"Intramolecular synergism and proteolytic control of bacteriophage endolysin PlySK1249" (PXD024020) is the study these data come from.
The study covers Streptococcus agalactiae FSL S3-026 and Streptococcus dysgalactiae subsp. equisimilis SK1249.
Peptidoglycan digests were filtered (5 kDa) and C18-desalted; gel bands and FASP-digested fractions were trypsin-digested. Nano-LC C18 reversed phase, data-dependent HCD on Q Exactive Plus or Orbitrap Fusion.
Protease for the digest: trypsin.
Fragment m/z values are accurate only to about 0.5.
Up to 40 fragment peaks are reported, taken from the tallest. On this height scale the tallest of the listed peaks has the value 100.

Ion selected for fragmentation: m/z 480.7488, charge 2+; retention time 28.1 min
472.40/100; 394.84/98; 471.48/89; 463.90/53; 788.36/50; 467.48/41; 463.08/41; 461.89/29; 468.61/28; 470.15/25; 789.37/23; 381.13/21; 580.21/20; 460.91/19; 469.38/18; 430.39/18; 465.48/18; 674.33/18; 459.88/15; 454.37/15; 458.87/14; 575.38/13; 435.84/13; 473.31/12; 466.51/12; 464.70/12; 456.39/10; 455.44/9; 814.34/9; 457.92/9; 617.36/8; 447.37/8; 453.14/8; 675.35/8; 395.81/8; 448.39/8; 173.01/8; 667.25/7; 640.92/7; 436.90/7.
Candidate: TANGHVSFK
Confidence in the match: 99%
PTMs: none | Calculated mass: 959.4825 Da | Precursor error: +0.6 ppm | Share of listed intensity explained: 41% | Measured neutral mass: 959.483 Da
Fragment ions: 173.01 = b2, 381.13 = y3, 394.84 = y7(2+), 430.39 = y8(2+), 471.48 = prec-H2O(2+), 580.21 = b6, 617.36 = y5, 667.25 = b7, 674.33 = y6, 675.35 = y6 isotope, 788.36 = y7, 789.37 = y7 isotope, 814.34 = b8